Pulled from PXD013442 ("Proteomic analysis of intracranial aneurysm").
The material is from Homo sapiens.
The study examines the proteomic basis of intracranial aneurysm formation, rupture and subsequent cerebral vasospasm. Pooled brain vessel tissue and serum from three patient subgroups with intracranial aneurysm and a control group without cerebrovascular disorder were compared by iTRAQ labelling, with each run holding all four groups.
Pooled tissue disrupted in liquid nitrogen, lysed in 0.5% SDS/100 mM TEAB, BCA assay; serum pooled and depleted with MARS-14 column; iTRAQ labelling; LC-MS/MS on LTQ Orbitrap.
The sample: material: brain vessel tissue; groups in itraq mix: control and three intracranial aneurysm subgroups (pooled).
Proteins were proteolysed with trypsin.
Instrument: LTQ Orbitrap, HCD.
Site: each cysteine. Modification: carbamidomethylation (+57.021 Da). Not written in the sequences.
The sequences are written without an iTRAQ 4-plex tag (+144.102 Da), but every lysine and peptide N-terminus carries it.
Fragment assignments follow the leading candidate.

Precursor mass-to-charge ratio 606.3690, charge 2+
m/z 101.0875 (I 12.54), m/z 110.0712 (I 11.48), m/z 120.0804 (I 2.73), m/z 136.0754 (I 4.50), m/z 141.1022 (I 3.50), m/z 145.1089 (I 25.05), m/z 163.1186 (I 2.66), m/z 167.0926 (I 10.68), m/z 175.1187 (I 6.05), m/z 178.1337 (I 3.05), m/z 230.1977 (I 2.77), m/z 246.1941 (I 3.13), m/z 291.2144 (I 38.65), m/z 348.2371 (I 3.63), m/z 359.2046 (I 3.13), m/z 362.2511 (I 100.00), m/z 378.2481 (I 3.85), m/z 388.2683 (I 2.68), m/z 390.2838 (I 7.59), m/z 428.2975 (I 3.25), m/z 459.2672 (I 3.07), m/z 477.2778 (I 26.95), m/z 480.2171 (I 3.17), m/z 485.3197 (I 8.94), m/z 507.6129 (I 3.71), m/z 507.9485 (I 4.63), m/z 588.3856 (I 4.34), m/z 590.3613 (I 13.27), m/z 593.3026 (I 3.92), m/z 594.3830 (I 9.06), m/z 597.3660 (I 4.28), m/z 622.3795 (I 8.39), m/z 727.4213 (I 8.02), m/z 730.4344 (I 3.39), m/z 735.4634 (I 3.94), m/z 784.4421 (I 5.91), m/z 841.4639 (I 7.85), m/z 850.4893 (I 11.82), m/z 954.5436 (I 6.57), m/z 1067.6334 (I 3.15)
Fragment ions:
291.21 → y1 +K
362.25 → y2 +A
477.28 → y3 +D
590.36 → y4 +L
727.42 → y5 +H
784.44 → y6 +G
841.46 → y7 +G
954.54 → y8 +L
428.30 → b3 +ILG
485.32 → b4 +G
622.38 → b5 +H
735.46 → b6 +L
850.49 → b7 +D
459.27 → y3-H2O
230.20 → a1
594.38 → a5
597.37 → precursor-H2O^2
110.07 → H immonium
145.11 → intact tag
Top hit: ILGGHLDAK
Probability correct: 99%
Calculated monoisotopic mass: 1210.7277 Da
Mass error: -3.5 ppm
Share of listed intensity explained: 76%
Cleavages seen: 8 of 8
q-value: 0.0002
Measured neutral mass: 1210.723 Da